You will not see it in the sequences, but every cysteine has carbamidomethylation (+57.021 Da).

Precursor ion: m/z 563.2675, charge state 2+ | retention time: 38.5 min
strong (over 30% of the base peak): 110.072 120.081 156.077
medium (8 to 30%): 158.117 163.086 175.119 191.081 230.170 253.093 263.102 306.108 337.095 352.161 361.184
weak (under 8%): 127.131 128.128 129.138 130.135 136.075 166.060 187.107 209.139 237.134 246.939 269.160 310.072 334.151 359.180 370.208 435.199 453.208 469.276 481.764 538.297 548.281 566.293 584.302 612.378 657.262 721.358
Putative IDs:
1. [+43.0058]-FDVHDVTLH (near certain)
Formula: C50H72N14O16
Calculated monoisotopic mass: 1124.5251 Da
Matched intensity: 76%
Source protein: Elongation factor 2 (EEF2, P13639)
Position in protein: 702-710
Organism: Homo sapiens
Order taken from the database: none
Peak identities: H immonium = 110.07 | F immonium = 120.08 | y1+ = 156.08 | a1+ = 163.09 | b1+ = 191.08 | int VH-CO = 209.14 | int VH = 237.13 | int HD = 253.09 | y2+ = 269.16 | b2+ = 306.11 | int DVH = 352.16 | y6++ = 361.18 | y3+ = 370.21 | int HDVT = 453.21 | y4+ = 469.28 | y5-H2O+ = 566.29 | y5+ = 584.30 | b5+ = 657.26 | y6+ = 721.36

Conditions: Species of origin: Homo sapiens. Recorded for this sample: strain: U1810; material: lung cancer cell line cells; time: 32 h after transfection; method: TMT-10plex, HiRIEF, Q Exactive. Fragmented by HCD.